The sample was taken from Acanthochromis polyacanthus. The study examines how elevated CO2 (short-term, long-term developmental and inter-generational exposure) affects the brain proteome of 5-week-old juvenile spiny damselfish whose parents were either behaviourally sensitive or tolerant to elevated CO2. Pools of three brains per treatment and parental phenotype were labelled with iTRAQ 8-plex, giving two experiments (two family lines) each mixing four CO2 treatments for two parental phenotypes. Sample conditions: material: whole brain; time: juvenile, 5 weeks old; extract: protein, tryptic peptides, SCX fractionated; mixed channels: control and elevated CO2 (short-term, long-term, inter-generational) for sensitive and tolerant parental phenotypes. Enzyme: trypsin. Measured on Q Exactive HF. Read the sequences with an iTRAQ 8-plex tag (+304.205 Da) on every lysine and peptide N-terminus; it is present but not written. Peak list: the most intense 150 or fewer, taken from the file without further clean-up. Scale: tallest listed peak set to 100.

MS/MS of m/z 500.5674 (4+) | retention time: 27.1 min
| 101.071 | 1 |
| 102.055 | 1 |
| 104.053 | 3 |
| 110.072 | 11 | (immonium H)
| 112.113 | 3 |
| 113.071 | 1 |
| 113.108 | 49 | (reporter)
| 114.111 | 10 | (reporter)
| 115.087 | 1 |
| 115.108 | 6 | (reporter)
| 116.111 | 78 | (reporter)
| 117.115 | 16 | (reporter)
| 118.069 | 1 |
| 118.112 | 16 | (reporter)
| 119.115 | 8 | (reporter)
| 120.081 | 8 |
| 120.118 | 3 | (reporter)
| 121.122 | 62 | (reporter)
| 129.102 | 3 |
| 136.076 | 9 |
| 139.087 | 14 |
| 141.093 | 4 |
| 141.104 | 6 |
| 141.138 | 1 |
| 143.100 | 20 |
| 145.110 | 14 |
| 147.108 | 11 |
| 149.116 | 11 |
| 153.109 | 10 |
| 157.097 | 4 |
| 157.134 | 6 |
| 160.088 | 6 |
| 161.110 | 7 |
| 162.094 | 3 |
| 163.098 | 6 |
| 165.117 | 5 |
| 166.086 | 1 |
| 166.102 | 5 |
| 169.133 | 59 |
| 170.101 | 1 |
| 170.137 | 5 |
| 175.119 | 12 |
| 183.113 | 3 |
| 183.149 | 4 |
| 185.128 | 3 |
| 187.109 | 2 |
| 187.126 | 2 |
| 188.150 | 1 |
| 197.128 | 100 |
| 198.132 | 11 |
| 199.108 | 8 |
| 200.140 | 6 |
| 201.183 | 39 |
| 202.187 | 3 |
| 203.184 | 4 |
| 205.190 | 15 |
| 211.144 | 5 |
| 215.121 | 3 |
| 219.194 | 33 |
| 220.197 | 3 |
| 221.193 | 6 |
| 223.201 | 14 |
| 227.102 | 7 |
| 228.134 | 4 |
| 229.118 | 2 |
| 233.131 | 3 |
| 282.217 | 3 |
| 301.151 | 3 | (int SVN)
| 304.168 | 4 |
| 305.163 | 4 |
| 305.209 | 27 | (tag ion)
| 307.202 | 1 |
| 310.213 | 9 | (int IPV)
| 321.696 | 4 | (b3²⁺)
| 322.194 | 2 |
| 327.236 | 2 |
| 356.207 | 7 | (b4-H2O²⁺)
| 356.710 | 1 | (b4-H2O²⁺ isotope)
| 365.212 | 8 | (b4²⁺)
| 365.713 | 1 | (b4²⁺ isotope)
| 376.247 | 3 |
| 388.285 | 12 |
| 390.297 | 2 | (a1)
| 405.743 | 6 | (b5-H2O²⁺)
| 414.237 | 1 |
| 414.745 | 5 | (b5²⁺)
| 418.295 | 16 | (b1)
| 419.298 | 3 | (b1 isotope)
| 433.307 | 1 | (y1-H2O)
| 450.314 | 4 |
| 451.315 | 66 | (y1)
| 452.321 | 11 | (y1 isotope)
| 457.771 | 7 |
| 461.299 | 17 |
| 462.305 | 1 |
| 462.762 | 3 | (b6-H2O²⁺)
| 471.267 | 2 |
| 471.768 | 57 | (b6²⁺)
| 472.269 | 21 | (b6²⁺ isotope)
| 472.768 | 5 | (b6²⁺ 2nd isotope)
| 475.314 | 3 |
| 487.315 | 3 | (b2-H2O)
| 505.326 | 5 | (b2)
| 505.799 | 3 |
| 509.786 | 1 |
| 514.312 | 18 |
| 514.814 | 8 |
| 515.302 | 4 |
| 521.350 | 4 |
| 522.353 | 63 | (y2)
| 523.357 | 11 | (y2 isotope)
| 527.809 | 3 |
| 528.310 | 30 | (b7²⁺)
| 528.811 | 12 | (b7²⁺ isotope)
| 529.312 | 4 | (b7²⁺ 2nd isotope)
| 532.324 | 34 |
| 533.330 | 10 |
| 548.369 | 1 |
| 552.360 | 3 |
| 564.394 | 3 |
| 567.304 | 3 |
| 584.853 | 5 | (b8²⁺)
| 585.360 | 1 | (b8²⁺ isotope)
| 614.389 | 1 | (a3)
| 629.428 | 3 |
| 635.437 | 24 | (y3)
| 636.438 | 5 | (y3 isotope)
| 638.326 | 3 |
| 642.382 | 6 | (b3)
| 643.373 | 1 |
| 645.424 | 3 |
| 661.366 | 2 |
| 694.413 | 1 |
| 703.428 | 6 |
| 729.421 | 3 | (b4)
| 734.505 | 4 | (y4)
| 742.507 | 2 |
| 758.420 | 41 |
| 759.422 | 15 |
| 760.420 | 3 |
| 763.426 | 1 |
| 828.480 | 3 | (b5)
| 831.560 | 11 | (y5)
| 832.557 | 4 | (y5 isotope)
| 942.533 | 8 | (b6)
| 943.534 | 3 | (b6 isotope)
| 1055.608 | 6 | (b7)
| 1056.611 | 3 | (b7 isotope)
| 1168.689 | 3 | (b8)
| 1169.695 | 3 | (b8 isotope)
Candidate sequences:
* LSHSVNIIPVIAK (0.99)
Molecular formula: C78[13C]14H159N23[15N]2O23; Calculated monoisotopic mass: 1998.2451 Da; Error: -2.3 ppm; Backbone bonds with an ion: 12 of 12; Precursor neutral mass: 1998.240 Da; Residues whose order the peaks leave open: none